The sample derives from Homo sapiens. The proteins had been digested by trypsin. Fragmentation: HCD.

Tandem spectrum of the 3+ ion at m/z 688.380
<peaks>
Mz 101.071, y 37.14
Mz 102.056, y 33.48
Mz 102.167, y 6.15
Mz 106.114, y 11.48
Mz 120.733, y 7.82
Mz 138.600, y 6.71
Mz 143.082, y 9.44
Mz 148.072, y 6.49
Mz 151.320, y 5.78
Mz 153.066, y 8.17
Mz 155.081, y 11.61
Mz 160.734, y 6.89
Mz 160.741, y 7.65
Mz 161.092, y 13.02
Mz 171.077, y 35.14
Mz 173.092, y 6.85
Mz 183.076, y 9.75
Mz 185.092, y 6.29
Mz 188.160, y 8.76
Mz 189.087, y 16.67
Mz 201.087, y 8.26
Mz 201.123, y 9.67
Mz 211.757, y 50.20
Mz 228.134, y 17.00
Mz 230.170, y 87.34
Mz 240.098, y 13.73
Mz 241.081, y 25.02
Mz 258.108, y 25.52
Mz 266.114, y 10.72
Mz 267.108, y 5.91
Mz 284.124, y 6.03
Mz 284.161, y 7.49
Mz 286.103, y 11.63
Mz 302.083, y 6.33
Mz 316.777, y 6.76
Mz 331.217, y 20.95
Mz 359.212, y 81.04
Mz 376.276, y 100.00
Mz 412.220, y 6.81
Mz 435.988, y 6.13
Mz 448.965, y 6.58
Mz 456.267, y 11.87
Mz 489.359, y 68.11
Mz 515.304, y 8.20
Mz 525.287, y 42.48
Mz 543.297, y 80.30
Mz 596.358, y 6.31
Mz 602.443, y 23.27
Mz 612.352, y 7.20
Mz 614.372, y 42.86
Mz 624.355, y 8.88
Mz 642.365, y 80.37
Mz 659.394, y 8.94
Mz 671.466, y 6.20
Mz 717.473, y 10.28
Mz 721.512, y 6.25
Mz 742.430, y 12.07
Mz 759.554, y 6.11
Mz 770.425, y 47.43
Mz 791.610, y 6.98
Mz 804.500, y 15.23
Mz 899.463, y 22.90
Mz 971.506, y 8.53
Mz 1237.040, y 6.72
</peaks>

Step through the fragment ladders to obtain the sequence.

Precursor m/z 688.380 at 3+ works out to 2062.118 Da neutral mass.

Here is the y series, read from the C-terminus and starting from water plus a proton (19.018):
y1 376.276: +357.258 = K(+229.16)
y2 489.359: +113.083 = L/I
y3 602.443: +113.084 = L/I
y4 717.473: +115.030 = D
y5 804.500: +87.027 = S
From the last y ion to the intact peptide (MH+): 1258.63 = an unassigned stretch

The b ions, taken from the N-terminus, build up from a proton (1.007):
b1 359.212: +358.205 = E with the terminal +229.16
b2 456.267: +97.055 = P
b3 543.297: +87.030 = S
b4 642.365: +99.068 = V
b5 770.425: +128.060 = Q
b6 899.463: +129.038 = E

Joining the ladders at b 899.463 and y 804.500: 360.17 = an unassigned stretch

Combined: (tmt)-EPSVQE(360.17 Da)SDLLK(tmt). These steps give only the mass of each gap. Mass does not tell L from I, so L stands for either.

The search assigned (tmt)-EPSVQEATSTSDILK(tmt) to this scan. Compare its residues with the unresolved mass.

ATST accounts for the 360.17 gap (calc. 360.164).
Total: 2062.120 Da calculated, 2062.118 Da from the precursor.

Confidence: 0.99
Annotated peaks: 376.276 [y1], 230.170 [cleaved tag], 359.212 [b1], 642.365 [b4], 543.297 [b3], 489.359 [y2], 770.425 [b5], 614.372 [a4], 525.287 [b3-H2O], 101.071 [imm(Q)], 171.077 [internal TS-H2O], 102.056 [imm(E)], 258.108 [internal QE], 602.443 [y3], 899.463 [b6], 331.217 [a1], 228.134 [internal VQ], 189.087 [internal TS], 804.500 [y5], 240.098 [internal QE-H2O], 161.092 [internal TS-CO], 742.430 [a5], 456.267 [b2], 155.081 [internal AT-H2O], 717.473 [y4], 183.076 [internal EA-H2O], 624.355 [b4-H2O], 201.087 [internal EA], 515.304 [a3], 284.161 [internal PSV], 173.092 [internal AT], 412.220 [internal PSVQ], 185.092 [internal PS]